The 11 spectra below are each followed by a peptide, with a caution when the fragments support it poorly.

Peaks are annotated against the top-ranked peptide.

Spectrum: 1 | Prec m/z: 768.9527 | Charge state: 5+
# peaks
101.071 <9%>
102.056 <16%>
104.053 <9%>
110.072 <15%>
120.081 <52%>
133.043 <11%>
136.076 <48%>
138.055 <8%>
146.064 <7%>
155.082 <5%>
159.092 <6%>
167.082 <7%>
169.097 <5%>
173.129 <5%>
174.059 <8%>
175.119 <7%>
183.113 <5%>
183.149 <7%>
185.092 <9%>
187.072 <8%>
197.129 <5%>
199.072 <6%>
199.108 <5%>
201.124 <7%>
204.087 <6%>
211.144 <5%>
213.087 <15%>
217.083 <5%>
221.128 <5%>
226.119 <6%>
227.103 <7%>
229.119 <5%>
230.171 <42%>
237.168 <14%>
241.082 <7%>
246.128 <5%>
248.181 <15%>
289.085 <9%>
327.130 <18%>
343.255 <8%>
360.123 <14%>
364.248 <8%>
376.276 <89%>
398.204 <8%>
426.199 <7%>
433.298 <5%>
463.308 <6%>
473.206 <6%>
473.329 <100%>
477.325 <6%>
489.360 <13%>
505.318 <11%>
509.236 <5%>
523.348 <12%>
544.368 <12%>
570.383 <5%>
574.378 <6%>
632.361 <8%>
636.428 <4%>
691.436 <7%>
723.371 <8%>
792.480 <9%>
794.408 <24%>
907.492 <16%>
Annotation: none
Proposed peptide: no peptide assigned

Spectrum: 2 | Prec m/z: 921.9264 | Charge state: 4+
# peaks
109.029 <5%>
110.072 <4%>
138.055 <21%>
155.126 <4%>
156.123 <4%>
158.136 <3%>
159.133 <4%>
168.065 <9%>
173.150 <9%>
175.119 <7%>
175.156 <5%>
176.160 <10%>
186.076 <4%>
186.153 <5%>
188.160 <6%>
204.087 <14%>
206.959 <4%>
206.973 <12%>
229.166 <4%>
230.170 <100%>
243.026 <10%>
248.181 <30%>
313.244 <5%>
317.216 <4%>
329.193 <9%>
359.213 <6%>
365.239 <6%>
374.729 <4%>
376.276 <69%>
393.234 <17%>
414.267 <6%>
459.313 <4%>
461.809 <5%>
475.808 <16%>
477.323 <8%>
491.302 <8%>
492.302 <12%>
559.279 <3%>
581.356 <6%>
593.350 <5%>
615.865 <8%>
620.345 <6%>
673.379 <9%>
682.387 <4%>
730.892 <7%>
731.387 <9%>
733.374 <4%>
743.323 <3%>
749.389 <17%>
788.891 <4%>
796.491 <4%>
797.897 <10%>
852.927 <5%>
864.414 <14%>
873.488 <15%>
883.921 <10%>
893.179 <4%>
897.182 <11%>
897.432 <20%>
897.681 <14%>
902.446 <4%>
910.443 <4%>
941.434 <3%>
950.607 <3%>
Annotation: 376.276 -> y1 | 491.302 -> y2 | 620.345 -> y3 | 749.389 -> y4 | 864.414 -> y5 | 733.374 -> y8^2 | 797.897 -> y9^2 | 883.921 -> y11^2 | 941.434 -> y12^2 | 393.234 -> b1 | 492.302 -> b2 | 593.350 -> b3 | 950.607 -> b4 | 475.808 -> b4^2 | 581.356 -> b6^2 | 731.387 -> y4-H2O | 788.891 -> y9-H2O^2 | 615.865 -> b7-H3PO4^2 | 673.379 -> b8-H3PO4^2 | 730.892 -> b9-H3PO4^2 | 852.927 -> b11-H3PO4^2 | 910.443 -> b12-H3PO4^2 | 365.239 -> a1 | 897.182 -> precursor-H3PO4^4 | 459.313 -> internal-TK[TMT6plex] | 230.170 -> tag ion | 897.432 -> precursor-H3PO4^4+i | 897.681 -> precursor-H3PO4^4+2i
Proposed peptide: [TMT6plex]-YVTK[TMT6plex]PNS[Phospho]DDEDDGDEK[TMT6plex]EDDEEDK[TMT6plex] with an M+1 precursor
Posterior probability: 99%
Molecular formula: C139[13C]16H240N31[15N]4O65P
Residues the ladder does not order: P5-N6, S7-D11, G13-D14, K16-D18

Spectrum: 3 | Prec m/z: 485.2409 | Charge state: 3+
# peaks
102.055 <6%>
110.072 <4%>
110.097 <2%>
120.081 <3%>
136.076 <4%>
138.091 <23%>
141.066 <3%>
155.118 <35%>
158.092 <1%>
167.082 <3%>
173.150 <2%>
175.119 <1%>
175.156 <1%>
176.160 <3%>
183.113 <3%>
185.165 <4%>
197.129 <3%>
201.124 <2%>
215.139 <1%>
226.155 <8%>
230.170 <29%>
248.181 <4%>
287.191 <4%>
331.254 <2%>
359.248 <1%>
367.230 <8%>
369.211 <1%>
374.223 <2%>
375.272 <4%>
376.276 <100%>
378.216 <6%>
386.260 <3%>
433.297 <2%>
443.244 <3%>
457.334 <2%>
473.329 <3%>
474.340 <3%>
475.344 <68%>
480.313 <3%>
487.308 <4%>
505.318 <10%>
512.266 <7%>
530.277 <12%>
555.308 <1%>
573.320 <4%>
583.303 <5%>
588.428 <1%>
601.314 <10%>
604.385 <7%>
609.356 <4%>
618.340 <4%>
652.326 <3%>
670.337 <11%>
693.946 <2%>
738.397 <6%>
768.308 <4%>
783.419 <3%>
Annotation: 376.276 -> y1 | 475.344 -> y2 | 588.428 -> y3 | 378.216 -> y4^2 | 287.191 -> b1 | 374.223 -> b2 | 359.248 -> y1-NH3 | 457.334 -> y2-H2O | 738.397 -> y4-NH3 | 369.211 -> y4-H2O^2 | 443.244 -> b3-H3PO4 | 530.277 -> b4-H3PO4 | 601.314 -> b5-H3PO4 | 768.308 -> b6-H3PO4 | 230.170 -> tag ion
Proposed peptide: [TMT6plex]-GSS[Phospho]SAS[Phospho]IVK[TMT6plex]
Posterior probability: 60%
Other candidates: [TMT6plex]-GSSS[Phospho]AS[Phospho]IVK[TMT6plex], probability 35%
Too few site-determining ions to place the modification firmly.

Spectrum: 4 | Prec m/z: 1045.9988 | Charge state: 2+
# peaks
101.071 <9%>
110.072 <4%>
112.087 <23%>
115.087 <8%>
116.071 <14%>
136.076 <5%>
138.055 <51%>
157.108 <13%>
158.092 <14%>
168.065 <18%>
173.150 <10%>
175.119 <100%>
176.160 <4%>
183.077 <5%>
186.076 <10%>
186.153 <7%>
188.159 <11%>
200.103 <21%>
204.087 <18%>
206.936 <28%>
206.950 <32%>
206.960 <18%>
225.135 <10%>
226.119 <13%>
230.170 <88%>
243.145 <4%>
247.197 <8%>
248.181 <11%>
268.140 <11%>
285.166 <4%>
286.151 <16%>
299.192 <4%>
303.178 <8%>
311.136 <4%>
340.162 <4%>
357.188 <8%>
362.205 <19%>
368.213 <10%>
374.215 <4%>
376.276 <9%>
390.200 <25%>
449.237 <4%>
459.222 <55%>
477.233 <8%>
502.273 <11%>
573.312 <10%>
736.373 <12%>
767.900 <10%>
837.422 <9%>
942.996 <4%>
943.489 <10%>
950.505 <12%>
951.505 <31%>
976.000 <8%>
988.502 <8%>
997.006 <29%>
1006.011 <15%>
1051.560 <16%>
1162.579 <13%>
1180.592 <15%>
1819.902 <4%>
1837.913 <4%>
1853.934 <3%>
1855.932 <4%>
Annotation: 175.119 -> y1 | 303.178 -> y2 | 374.215 -> y3 | 502.273 -> y4 | 573.312 -> y5 | 736.373 -> y6 | 837.422 -> y7 | 950.505 -> y8 | 1051.560 -> y9 | 1180.592 -> y10 | 767.900 -> y13^2 | 390.200 -> b1 | 157.108 -> y1-H2O | 158.092 -> y1-NH3 | 285.166 -> y2-H2O | 286.151 -> y2-NH3 | 357.188 -> y3-NH3 | 1162.579 -> y10-H2O | 459.222 -> b2-H3PO4 | 362.205 -> a1 | 997.006 -> precursor-H3PO4^2 | 449.237 -> internal-LTYA | 101.071 -> Imm-Q | 112.087 -> Imm-R-NH3 | 136.076 -> Imm-Y | 230.170 -> tag ion
Proposed peptide: [TMT6plex]-C[Carbamidomethyl]S[Phospho]PTRETLTYAQAQR
Posterior probability: 75%
Other candidates: [TMT6plex]-C[Carbamidomethyl]SPT[Phospho]RETLTYAQAQR, probability 20%
Too few site-determining ions to place the modification firmly.

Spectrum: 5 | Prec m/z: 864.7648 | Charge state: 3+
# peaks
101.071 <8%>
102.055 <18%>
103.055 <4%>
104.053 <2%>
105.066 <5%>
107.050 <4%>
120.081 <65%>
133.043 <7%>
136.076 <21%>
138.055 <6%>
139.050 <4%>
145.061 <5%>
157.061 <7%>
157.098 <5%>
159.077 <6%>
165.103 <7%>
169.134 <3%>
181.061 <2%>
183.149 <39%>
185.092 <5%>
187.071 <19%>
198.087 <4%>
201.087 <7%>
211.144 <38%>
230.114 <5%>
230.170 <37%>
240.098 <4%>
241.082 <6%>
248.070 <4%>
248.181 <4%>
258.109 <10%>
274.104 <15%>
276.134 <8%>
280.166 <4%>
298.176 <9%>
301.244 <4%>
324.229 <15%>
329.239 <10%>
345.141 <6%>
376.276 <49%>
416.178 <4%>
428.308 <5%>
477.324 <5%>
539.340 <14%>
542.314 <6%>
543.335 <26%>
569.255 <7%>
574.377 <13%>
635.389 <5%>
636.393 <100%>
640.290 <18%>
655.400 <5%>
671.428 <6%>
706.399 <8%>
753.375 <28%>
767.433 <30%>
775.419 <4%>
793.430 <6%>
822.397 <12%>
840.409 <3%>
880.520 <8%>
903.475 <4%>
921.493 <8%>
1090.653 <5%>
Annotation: 376.276 -> y1 | 539.340 -> y2 | 636.393 -> y3 | 767.433 -> y4 | 880.520 -> y5 | 1090.653 -> y7 | 569.255 -> b3 | 640.290 -> b4 | 753.375 -> b5 | 840.409 -> b6 | 542.314 -> b4-H3PO4 | 655.400 -> b5-H3PO4 | 822.397 -> b6-H2O | 230.114 -> internal-AAS | 240.098 -> internal-GEA-H2O | 258.109 -> internal-GEA | 274.104 -> internal-SGE | 280.166 -> internal-SPI-H2O | 298.176 -> internal-SPI | 324.229 -> internal-PII | 345.141 -> internal-SGEA | 102.055 -> Imm-E | 104.053 -> Imm-M | 133.043 -> Imm-C(cam) | 136.076 -> Imm-Y | 230.170 -> tag ion
Proposed peptide: [TMT6plex]-ST[Phospho]AALSGEAASC[Carbamidomethyl]SPIIMPYK[TMT6plex]
Posterior probability: 65%
Other candidates: [TMT6plex]-S[Phospho]TAALSGEAASC[Carbamidomethyl]SPIIMPYK[TMT6plex], probability 30%
Too few site-determining ions to place the modification firmly.

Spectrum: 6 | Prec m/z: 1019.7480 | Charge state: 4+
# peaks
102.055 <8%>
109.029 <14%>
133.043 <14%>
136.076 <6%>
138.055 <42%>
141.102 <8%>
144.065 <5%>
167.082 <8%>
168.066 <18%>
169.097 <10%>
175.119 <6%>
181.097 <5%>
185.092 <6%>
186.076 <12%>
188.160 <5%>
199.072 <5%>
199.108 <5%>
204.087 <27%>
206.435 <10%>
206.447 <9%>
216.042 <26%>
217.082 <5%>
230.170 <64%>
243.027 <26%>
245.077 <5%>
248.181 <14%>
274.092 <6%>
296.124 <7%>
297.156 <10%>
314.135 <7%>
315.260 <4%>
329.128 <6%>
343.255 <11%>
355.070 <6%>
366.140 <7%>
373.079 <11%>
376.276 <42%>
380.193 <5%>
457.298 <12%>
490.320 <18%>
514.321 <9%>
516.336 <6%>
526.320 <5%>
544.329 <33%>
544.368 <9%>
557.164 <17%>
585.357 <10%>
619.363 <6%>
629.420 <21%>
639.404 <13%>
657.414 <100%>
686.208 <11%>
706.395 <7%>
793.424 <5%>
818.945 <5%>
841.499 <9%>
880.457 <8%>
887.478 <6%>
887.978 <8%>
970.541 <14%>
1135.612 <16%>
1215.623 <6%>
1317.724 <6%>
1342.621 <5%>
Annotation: none
Proposed peptide: none found

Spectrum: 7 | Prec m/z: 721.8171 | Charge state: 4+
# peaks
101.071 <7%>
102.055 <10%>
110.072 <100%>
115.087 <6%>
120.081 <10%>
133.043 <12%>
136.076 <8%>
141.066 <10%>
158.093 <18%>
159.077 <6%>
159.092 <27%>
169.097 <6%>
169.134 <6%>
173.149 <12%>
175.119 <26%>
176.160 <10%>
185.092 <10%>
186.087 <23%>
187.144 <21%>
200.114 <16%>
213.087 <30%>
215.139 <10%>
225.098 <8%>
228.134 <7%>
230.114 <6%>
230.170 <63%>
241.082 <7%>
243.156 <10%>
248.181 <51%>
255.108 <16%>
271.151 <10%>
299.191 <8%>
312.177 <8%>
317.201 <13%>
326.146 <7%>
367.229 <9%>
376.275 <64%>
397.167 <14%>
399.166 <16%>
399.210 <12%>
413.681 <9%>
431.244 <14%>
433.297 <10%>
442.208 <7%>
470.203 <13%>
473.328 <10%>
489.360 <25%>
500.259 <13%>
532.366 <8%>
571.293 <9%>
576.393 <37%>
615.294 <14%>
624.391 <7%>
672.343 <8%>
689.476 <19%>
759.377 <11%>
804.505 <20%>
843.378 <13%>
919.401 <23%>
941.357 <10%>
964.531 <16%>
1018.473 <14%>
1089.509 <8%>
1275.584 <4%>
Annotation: 175.119 -> y1 | 312.177 -> y2 | 399.210 -> y3 | 500.259 -> y4 | 571.293 -> y5 | 672.343 -> y6 | 759.377 -> y7 | 919.401 -> y8 | 1018.473 -> y9 | 1089.509 -> y10 | 1275.584 -> y11 | 317.201 -> b1 | 431.244 -> b2 | 941.357 -> b6 | 158.093 -> y1-NH3 | 615.294 -> b4-H3PO4 | 843.378 -> b6-H3PO4 | 230.114 -> internal-ASA | 326.146 -> internal-TSH | 399.166 -> internal-PDW | 470.203 -> internal-APDW | 110.072 -> Imm-H | 133.043 -> Imm-C(cam) | 159.092 -> Imm-W | 230.170 -> tag ion
Proposed peptide: [TMT6plex]-SNS[Phospho]DNNLNASAPDWAVC[Carbamidomethyl]STATSHR
Posterior probability: 98%
Molecular formula: C111[13C]4H180N36[15N]O46PS
Residues the ladder does not order: S3-N6, L7-D13

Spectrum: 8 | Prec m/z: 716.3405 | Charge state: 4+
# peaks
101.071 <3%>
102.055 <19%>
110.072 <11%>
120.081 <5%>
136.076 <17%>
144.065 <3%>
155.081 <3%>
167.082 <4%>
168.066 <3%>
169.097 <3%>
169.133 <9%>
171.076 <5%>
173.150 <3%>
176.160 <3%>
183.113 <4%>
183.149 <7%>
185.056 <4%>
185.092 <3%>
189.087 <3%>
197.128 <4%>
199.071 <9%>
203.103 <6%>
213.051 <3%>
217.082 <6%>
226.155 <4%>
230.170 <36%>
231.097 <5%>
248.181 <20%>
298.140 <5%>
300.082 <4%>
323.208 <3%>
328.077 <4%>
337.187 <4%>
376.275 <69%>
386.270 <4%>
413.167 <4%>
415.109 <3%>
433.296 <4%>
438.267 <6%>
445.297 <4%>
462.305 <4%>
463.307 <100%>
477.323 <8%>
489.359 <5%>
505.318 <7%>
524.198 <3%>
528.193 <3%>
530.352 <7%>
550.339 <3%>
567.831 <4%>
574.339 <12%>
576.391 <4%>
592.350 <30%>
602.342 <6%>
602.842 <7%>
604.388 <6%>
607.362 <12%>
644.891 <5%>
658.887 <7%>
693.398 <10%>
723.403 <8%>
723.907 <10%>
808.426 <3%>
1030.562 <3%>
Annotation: none
Proposed peptide: unknown

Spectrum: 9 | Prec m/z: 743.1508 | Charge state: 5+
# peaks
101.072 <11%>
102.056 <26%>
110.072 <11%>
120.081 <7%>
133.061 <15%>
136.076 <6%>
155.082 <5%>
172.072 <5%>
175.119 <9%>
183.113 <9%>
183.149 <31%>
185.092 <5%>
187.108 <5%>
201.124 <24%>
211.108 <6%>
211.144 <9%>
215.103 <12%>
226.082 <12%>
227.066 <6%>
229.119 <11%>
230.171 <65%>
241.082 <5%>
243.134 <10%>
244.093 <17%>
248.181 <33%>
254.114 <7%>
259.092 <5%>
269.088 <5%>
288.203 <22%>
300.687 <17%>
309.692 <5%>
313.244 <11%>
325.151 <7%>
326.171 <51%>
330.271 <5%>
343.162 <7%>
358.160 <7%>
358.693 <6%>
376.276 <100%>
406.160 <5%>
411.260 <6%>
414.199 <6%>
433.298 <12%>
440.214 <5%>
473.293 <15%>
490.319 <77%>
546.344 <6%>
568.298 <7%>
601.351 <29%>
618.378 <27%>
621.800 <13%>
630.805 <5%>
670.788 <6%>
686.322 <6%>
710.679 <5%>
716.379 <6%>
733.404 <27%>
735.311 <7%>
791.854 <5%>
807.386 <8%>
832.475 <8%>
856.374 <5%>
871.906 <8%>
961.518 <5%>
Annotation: none
Proposed peptide: none found

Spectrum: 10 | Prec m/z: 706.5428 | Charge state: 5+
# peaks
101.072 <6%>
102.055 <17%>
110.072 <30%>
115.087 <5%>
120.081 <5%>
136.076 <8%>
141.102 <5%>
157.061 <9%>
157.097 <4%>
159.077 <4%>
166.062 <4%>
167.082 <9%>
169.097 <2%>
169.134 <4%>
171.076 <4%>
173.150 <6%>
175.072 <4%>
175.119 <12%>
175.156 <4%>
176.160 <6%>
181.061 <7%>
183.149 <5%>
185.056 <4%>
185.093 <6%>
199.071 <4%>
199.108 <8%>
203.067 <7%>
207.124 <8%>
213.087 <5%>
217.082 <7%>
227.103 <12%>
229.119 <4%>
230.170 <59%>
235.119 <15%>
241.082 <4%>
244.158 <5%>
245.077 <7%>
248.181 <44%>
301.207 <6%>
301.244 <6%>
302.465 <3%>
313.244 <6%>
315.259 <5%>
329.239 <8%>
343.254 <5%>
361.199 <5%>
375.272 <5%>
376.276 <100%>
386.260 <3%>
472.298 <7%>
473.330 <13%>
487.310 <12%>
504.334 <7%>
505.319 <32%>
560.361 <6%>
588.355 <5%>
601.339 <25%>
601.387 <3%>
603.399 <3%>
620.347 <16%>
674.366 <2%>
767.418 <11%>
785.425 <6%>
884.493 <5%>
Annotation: none
Proposed peptide: not identified

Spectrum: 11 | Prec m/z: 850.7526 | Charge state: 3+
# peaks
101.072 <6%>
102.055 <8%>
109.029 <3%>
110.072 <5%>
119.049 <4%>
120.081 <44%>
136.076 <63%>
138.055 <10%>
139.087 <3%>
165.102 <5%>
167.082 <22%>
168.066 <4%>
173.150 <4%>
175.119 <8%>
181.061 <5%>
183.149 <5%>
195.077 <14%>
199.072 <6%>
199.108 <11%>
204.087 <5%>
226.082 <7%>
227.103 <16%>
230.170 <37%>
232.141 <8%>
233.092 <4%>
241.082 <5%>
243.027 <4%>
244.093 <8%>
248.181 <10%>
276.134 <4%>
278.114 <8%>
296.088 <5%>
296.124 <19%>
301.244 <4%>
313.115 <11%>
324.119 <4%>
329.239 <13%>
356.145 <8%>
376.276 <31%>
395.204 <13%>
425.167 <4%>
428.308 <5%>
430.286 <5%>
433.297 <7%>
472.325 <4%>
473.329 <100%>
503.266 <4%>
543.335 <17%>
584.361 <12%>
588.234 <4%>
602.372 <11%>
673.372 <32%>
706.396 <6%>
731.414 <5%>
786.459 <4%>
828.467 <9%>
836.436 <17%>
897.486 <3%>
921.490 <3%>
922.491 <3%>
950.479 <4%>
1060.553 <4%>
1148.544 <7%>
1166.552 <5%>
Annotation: 376.276 -> y1 | 473.329 -> y2 | 602.372 -> y3 | 731.414 -> y4 | 828.467 -> y5 | 329.239 -> b1 | 430.286 -> b2 | 673.372 -> b4 | 836.436 -> b5 | 950.479 -> b6 | 1166.552 -> b8 | 584.361 -> y3-H2O | 897.486 -> y6-H3PO4 | 1060.553 -> y7-H3PO4 | 1148.544 -> b8-H2O | 301.244 -> a1 | 922.491 -> a6 | 199.108 -> internal-PE-CO | 226.082 -> internal-NE-H2O | 227.103 -> internal-PE | 244.093 -> internal-NE | 278.114 -> internal-YN | 356.145 -> internal-PEE | 102.055 -> Imm-E | 136.076 -> Imm-Y | 230.170 -> tag ion
Proposed peptide: [TMT6plex]-VTNEYNESLLYS[Phospho]PEEPK[TMT6plex]
Posterior probability: 98%
Molecular formula: C105[13C]8H175N22[15N]2O40P
Residues the ladder does not order: N3-E4, E7-S8, L9-S12

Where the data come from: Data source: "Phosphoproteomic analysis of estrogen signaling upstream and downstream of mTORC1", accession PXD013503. Origin (species): Homo sapiens. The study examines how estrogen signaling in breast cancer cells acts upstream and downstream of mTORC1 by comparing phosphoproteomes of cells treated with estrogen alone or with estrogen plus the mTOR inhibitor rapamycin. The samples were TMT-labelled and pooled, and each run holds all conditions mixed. Acquisition instrument: Q Exactive.